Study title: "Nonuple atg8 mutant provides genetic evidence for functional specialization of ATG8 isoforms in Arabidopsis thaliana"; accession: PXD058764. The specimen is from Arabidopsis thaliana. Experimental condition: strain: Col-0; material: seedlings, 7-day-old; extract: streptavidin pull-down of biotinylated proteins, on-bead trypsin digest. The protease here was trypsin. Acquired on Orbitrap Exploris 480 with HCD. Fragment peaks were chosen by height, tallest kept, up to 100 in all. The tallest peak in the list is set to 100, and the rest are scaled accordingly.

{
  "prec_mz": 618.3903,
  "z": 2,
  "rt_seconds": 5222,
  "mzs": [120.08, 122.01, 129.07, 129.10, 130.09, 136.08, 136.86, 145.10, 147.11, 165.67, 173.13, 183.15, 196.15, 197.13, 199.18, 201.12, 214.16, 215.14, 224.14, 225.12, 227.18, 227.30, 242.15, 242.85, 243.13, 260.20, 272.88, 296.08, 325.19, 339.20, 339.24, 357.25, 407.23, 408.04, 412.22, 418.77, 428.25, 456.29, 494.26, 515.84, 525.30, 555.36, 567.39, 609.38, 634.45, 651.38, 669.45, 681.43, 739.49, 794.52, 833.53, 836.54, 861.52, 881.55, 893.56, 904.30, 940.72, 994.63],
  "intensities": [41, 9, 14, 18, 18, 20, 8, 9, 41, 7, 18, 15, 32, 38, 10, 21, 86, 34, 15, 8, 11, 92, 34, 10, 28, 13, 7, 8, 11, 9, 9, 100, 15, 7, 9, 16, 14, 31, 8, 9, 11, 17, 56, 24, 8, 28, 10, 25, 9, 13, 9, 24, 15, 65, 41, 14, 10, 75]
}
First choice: QIISLNPLPLK - very high
Mods: none
Elemental formula: C58H102N14O15
Calculated mass: 1234.7649 Da
Mass error: +0.9 ppm
Intensity explained: 54%
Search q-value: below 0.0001
Residues the ladder does not order: Q1-I2, P7-L8
Peak labels: 129.10 y1-H2O | 130.09 y1-NH3 | 147.11 y1 | 173.13 IS-CO internal | 199.18 II-CO internal | 201.12 IS internal | 214.16 a2 | 224.14 b2-H2O | 225.12 b2-NH3 | 227.18 II internal | 242.15 b2 | 260.20 y2 | 325.19 LNP internal | 339.24 y3-H2O | 357.25 y3 | 412.22 SLNP internal | 428.25 ISLN internal | 567.39 y5 | 609.38 precursor-H2O²⁺ | 651.38 b6-H2O | 681.43 y6 | 794.52 y7 | 861.52 b8-H2O | 881.55 y8 | 994.63 y9